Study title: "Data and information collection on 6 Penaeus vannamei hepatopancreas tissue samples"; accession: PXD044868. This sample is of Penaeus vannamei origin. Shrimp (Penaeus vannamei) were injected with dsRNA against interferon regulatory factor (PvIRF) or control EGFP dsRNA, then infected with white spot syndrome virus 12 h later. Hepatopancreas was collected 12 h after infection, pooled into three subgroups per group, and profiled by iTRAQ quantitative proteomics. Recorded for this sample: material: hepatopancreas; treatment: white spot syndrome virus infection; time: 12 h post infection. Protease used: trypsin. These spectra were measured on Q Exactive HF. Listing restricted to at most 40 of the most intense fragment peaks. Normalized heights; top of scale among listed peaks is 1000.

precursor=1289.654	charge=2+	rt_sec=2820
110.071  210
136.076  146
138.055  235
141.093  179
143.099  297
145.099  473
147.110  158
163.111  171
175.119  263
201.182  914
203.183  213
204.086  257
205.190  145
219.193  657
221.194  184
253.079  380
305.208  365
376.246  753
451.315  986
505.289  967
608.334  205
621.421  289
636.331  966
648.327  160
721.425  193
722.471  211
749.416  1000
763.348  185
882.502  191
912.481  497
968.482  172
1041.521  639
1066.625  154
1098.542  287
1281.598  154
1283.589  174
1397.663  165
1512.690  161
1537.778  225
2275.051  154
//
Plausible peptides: {"(itraq8)-AEMLYEGPSDDLAC(cam)TGIK(itraq8)": "99%"}
Molecular formula: C97[13C]14H180N26[15N]2O37S2; Cleavages seen: 13 of 17; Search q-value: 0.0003
What each peak is: 451.32 = y1; 621.42 = y3; 722.47 = y4; 882.50 = y5; 1066.63 = y7; 1537.78 = y12; 376.25 = b1; 505.29 = b2; 636.33 = b3; 749.42 = b4; 912.48 = b5; 1041.52 = b6; 1098.54 = b7; 1397.66 = b10; 1512.69 = b11; 608.33 = a3; 721.43 = a4; 136.08 = imm. Y